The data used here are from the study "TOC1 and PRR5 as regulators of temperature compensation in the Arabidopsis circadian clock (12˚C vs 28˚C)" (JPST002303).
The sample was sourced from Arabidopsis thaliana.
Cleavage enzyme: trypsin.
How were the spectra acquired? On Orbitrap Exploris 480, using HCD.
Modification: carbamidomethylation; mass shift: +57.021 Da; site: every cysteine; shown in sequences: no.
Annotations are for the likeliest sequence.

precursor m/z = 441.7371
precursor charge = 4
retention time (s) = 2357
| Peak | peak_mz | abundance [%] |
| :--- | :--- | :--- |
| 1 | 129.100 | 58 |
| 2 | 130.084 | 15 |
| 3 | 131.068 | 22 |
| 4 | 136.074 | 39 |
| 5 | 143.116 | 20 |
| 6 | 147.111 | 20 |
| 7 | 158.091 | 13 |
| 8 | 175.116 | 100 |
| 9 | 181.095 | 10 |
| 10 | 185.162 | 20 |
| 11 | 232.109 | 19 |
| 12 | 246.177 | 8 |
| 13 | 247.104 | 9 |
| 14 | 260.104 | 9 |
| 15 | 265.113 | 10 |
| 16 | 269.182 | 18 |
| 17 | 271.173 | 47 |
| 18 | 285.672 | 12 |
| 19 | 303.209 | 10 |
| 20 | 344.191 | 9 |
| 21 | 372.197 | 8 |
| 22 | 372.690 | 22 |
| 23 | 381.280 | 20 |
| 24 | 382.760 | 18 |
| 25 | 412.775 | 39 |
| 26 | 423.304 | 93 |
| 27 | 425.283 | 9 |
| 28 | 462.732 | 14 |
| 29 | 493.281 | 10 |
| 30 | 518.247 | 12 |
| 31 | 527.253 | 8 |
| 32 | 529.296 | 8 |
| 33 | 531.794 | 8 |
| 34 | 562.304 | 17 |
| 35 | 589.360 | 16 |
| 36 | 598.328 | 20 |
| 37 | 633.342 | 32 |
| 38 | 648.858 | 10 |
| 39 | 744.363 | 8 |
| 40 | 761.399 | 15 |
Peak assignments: {"immonium Y": 136.074, "y1-NH3": 158.091, "y1": 175.116, "a2": 232.109, "b2": 260.104, "y2": 303.209, "y6-NH3^2": 372.690, "y7^2": 462.732, "y8-H2O^2": 518.247, "y8^2": 527.253, "y4": 562.304, "b5": 598.328, "y5": 633.342, "y6-NH3": 744.363, "y6": 761.399}
Proposed sequence: CVKPLLEYQACVKR
How sure: 99%
Mods: only the fixed ones
Formula: C77H130N22O21S2
Explained intensity: 39%
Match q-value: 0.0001
Observed mass: 1762.919 Da